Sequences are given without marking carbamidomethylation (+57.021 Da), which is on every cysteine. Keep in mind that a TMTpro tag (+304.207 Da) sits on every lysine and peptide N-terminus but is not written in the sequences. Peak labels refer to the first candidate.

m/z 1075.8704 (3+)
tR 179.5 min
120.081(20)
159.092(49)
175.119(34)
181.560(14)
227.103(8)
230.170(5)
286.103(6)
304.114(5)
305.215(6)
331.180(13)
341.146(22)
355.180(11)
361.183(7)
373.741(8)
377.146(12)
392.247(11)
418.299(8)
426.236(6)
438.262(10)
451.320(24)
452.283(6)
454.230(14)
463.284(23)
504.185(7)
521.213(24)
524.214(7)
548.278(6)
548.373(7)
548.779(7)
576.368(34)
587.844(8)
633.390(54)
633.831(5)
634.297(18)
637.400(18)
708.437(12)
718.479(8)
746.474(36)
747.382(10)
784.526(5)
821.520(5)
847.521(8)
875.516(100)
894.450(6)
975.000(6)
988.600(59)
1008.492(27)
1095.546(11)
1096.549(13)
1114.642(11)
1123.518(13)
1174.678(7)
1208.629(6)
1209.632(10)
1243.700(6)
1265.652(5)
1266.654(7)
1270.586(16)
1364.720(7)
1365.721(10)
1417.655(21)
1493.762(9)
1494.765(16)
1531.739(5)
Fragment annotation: y1 175.119 | y3 361.183 | y4 521.213 | y5 634.297 | y6 747.382 | y7 894.450 | y8 1008.492 | y9 1123.518 | y10 1270.586 | y11 1417.655 | b1 392.247 | b2 463.284 | b3 576.368 | b4 633.390 | b5 746.474 | b6 875.516 | b7 988.600 | b8 1174.678 | y4-NH3 504.185 | b9-H2O 1243.700 | a3 548.373 | a5 718.479 | a6 847.521 | int. TSD-H2O 286.103 | int. TSD 304.114 | int. FDN 377.146 | int. FFDN 524.214 | imm F 120.081 | imm W 159.092 | whole tag 305.215
Leading candidate: SAIGLELWSMTSDIFFDNFIICADR (prob. 0.99)
Molecular formula: C140[13C]7H222N32[15N]2O43S2
Precursor mass error: +1.4 ppm
Explained intensity: 66%
Bonds covered: 18 of 24
Protein: Calnexin (CANX, P27824)
Measured neutral mass: 3224.589 Da

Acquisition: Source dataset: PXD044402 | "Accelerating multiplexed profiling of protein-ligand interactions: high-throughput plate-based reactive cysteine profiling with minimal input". Species: Homo sapiens. Experimental condition: strain: HEK293T; material: cell lysate; extract: DBIA-labelled cysteine peptides, streptavidin enrichment. Proteolysis was carried out with trypsin. How were the spectra acquired? On Orbitrap Eclipse, using HCD.